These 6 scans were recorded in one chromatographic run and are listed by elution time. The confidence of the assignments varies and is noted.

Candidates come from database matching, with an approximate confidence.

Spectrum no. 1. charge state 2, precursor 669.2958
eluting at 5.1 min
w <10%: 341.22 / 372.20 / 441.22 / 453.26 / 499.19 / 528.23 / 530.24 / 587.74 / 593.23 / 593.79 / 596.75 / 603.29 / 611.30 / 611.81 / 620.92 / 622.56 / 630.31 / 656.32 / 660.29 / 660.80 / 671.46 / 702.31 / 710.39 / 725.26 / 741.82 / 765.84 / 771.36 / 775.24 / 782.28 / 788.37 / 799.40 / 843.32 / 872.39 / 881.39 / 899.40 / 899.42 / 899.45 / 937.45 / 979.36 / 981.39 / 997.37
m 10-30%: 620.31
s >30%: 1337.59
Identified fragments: y3+ (341.22), b3+ (372.20), b4-H3PO4+ (441.22), b9++ (499.19), b11-NH3++ (587.74), p-H3PO4++ (620.31), p-H2O++ (660.29), b6+ (725.26), b7+ (782.28), y8+ (799.40), b9-H3PO4+ (899.40), b9-H2O+ (979.36), b9+ (997.37), p+ (1337.59)
Candidate peptides:
  RQSS[Phospho]ADGSQPPK (leaning, 80%)
  RQS[Phospho]SADGSQPPK (doubtful, 10%)
Localization is not certain.

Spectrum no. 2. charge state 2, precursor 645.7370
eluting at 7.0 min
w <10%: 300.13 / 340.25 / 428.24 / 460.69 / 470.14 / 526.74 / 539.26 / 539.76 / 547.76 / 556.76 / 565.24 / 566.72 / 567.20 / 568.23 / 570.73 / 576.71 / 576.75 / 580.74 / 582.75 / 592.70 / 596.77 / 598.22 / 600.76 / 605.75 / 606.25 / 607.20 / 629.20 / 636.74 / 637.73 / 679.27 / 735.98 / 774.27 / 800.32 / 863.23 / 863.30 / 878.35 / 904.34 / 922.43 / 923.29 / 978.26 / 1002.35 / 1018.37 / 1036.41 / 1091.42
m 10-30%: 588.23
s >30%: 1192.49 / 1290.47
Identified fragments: b3+ (428.24), p-H2O++ (636.74), y5+ (863.23), y6+ (978.26), b7-H3PO4+ (1018.37), p+ (1290.47)
Candidate peptides:
  RRDS[Phospho]YY[Phospho]DR (tentative, 50%)
  RRDS[Phospho]Y[Phospho]YDR (doubtful, 20%)
  RRDSY[Phospho]Y[Phospho]DR (doubtful, 20%)
Localization is not certain.

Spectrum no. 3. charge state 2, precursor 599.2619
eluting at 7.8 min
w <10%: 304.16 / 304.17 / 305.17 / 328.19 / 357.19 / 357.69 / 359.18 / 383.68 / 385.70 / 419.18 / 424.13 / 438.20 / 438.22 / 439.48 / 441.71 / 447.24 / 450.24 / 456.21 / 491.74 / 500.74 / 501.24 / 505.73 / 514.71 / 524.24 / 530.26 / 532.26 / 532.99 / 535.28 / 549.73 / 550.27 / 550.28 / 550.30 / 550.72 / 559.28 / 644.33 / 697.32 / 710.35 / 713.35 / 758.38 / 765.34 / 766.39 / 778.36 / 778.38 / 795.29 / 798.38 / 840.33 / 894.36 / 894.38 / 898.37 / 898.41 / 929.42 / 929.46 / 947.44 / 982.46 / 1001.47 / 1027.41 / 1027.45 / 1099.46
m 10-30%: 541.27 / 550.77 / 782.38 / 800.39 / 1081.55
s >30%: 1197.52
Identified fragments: y2+ (304.16), y6-H3PO4++ (357.19), y3+ (419.18), b5-H3PO4+ (456.21), y9-H3PO4++ (500.74), y9-H3PO4++ 13C (501.24), y4-NH3+ (530.26), y9++ (549.73), p-H3PO4++ (550.28), y5+ (644.33), y6-H3PO4+ (713.35), y7-H3PO4+ (800.39), b8+ (894.36), y7+ (898.37), y8-H3PO4+ (929.42), y8+ (1027.41), p+ (1197.52)
Candidate peptides:
  VAESS[Phospho]PKDER (fairly confident, 95%)

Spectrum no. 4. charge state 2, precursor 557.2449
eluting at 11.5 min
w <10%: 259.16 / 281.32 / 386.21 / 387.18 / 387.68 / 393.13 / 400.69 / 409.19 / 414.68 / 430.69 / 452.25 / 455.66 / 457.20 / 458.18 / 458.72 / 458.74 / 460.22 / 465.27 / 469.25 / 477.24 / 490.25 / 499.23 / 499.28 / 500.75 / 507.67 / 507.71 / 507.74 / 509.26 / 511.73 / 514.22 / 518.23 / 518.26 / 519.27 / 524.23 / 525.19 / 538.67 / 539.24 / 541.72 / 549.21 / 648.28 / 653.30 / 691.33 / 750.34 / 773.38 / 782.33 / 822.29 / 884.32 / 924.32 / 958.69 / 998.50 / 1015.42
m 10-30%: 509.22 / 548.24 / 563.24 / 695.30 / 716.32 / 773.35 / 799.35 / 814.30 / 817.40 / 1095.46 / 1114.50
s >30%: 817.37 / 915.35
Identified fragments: y8-H3PO4++ (409.19), y8++ (458.18), y9-H3PO4++ (458.72), y9++ (507.71), y5+ (518.26), p-H2O++ (548.24), y7-H3PO4+ (716.32), y7+ (814.30), y8-H3PO4+ (817.37), b7-NH3+ (822.29), y8+ (915.35)
Candidate peptides:
  VVTS[Phospho]ENEAGK (fairly confident, 90%)

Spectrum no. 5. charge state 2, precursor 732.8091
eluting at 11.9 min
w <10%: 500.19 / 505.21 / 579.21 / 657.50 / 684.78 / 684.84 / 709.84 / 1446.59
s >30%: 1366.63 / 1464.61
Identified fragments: p+ (1464.61)
Candidate peptides:
  S[Phospho]RSESETSTMAAK (doubtful, 15%)
  SRSES[Phospho]ETSTMAAK (doubtful, 15%)
  SRS[Phospho]ESETSTMAAK (doubtful, 10%)
  SRSESETS[Phospho]TMAAK (doubtful, 10%)
Localization is not certain.

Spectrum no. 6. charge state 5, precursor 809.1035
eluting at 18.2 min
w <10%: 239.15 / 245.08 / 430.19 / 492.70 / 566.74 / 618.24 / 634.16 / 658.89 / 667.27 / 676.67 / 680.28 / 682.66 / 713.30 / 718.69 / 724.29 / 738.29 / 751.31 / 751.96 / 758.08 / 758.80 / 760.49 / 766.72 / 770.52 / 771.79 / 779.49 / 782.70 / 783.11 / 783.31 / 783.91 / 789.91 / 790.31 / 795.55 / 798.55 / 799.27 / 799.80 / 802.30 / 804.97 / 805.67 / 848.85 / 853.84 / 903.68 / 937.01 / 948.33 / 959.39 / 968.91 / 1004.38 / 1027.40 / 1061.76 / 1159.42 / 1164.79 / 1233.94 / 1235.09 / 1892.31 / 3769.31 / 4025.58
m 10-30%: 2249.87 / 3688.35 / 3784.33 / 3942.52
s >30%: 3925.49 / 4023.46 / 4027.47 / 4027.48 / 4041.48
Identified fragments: b2-H2O+ (239.15), y8++ (492.70), y11++ (667.27), y12++ (724.29), y14++ (853.84), b17-H3PO4++ (1004.38), b19-H2O++ (1159.42), b20++ (1233.94), p+ (4041.48)
Candidate peptides:
  QKPES[Phospho]DDDS[Phospho]DRENKGEDTEMQNDSFHSDSHMDR (doubtful, 30%)
  QKPES[Phospho]DDDSDRENKGEDT[Phospho]EMQNDSFHSDSHMDR (doubtful, 15%)
  QKPESDDDS[Phospho]DRENKGEDT[Phospho]EMQNDSFHSDSHMDR (doubtful, 15%)
Localization is not certain.

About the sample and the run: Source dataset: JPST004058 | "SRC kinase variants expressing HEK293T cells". Source species: Homo sapiens. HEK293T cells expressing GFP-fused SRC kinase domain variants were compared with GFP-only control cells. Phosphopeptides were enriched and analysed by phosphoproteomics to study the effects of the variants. Recorded for this sample: strain: HEK293T; material: cell lysate; extract: TiO2 phosphopeptide enrichment. enzyme=trypsin.